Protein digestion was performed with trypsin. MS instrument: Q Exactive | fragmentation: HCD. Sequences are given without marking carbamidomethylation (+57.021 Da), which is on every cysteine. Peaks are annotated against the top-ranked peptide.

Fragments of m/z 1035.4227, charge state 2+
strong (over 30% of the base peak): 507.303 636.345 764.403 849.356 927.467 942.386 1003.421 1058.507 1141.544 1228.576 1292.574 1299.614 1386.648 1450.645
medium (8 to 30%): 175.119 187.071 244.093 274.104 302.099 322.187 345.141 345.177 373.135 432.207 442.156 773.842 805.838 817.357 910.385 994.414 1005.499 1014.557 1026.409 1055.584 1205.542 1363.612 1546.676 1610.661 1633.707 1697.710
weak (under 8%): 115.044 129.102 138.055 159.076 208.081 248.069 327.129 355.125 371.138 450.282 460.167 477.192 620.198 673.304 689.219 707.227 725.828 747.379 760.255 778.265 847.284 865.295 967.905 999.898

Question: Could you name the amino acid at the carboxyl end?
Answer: It is arginine (R).

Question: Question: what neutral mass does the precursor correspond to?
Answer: Take the m/z, subtract 1.00728, multiply what remains by 2, and you get 2068.831 Da.

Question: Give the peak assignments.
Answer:
1003.421  precursor-CH4SO++
1228.576  y10-CH4SO
1292.574  y10
927.467  y7
507.303  y4
1058.507  y8
764.403  y6
1386.648  y12-CH4SO
1450.645  y12
1299.614  y11-CH4SO
849.356  y14++
942.386  y16++
1141.544  y9-CH4SO
636.345  y5
322.187  y2
1363.612  y11
910.385  y16-CH4SO++
175.119  y1
1205.542  y9
187.071  b2
817.357  y14-CH4SO++
1026.409  precursor-H2O++
244.093  b3
1633.707  y14-CH4SO
805.838  y13++
1610.661  y13
1546.676  y13-CH4SO
442.156  b5-H2O
373.135  b4
1697.710  y14
274.104  internal GES
345.141  a4
302.099  internal DGE
773.842  y13-CH4SO++
689.219  b7-H2O
248.069  internal SC
460.167  b5
450.282  y3
778.265  b8
760.255  b8-H2O
355.125  b4-H2O
673.304  y11-H2O++
747.379  y6-NH3
159.076  a2
707.227  b7
847.284  b9-H2O
967.905  y17-CH4SO++
725.828  y12++
620.198  b6
865.295  b9
999.898  y17++

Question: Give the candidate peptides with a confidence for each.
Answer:
1) ADGESCSASM(ox)MYQEGKFR (95%)

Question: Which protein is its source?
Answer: Antithrombin-III (SERPINC1, P01008), residues 274 to 291.

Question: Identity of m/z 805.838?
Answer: The ion y13++ accounts for m/z 805.838: the last 13 residues (CSASMMYQEGKFR), charge 2+.

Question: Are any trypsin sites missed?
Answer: The missed-cleavage count is 1, with no cut after K16.